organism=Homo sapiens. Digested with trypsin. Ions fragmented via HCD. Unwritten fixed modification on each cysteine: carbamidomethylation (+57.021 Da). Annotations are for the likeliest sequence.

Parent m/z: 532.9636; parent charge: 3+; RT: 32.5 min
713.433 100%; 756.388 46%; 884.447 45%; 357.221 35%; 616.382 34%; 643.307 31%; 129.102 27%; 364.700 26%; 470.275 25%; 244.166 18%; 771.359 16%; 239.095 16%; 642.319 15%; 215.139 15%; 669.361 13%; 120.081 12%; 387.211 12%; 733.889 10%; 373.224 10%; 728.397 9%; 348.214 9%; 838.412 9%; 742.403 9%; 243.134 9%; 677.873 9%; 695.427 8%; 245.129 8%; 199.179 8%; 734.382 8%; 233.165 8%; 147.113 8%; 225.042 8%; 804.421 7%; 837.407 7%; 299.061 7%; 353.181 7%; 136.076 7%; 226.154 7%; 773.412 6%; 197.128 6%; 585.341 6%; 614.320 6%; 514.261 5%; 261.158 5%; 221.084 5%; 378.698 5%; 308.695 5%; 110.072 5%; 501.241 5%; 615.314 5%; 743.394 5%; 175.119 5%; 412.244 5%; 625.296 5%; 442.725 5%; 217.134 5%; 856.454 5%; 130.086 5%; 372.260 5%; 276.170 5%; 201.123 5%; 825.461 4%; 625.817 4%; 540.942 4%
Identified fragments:
m/z 120.081: imm F
m/z 129.102: y1-H2O
m/z 130.086: y1-NH3
m/z 147.113: y1
m/z 215.139: a2
m/z 217.134: internal PF-CO
m/z 226.154: y2-H2O
m/z 243.134: b2
m/z 244.166: y2
m/z 245.129: internal PF
m/z 276.170: internal FK
m/z 308.695: y5++
m/z 357.221: y6++
m/z 372.260: y3
m/z 373.224: internal PFK
m/z 378.698: b6++
m/z 442.725: b7++
m/z 470.275: internal PPFK
m/z 514.261: b4
m/z 615.314: a5
m/z 616.382: y5
m/z 625.296: b5-H2O
m/z 643.307: b5
m/z 669.361: y11-NH3++
m/z 677.873: y11++
m/z 713.433: y6
m/z 728.397: a6
m/z 733.889: y12-NH3++
m/z 742.403: y12++
m/z 756.388: b6
m/z 856.454: a7
m/z 884.447: b7
Suggested sequence: LEN(deam)REIQPPFKPK
Certainty: 0.99
Molecular formula: C73H117N19O21
Calculated mass: 1595.8671 Da
Precursor error: +1.1 ppm
Explained intensity: 67%
Cleavages seen: 10 of 12
Source protein: Protein kinase C alpha type (PRKCA, P17252)
Taxon: Homo sapiens
Order not fixed by the main ion series: N3-R4, P9-F10